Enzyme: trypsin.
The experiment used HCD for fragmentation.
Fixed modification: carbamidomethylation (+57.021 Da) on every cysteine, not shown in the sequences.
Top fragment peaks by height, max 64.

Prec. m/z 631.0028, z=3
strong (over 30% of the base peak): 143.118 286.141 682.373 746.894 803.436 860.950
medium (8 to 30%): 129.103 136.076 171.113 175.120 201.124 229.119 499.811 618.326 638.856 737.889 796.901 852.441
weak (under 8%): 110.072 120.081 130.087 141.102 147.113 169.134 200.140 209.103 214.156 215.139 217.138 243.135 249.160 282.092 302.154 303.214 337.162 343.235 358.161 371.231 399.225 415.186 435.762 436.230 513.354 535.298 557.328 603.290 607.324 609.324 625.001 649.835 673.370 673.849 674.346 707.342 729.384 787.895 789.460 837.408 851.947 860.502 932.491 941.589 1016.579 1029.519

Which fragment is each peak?
129.103 y1-H2O
130.087 y1-NH3
136.076 imm Y
143.118 a2
147.113 y1
171.113 b2
200.140 y3-NH3 2+
201.124 internal SL
215.139 internal IE-CO
229.119 internal LD
243.135 internal IE
286.141 b3
303.214 y2
358.161 internal DIE
371.231 a4
399.225 b4
499.811 y8 2+
513.354 y4
557.328 y9 2+
625.001 prec-H2O 3+
638.856 y10 2+
673.370 y11-H2O 2+
682.373 y11 2+
737.889 y12-H2O 2+
746.894 y12 2+
803.436 y13 2+
851.947 y14-H2O 2+
852.441 y14-NH3 2+
860.950 y14 2+

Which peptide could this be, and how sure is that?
{"GLDIESYDSLERPLRK": "almost certain"}